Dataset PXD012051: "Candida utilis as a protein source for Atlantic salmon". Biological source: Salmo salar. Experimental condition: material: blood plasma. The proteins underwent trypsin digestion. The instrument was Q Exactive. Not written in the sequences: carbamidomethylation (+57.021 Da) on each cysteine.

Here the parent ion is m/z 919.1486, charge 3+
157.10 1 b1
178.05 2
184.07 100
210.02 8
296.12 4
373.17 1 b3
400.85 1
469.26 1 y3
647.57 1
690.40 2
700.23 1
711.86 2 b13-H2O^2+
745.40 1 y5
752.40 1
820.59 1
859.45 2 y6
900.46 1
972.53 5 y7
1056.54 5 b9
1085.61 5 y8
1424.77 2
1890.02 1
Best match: (+43.01)-ITDIVKDLDPDTAMVLINYIFFR
Confidence in the match: 0.40
Measured neutral mass: 2754.424 Da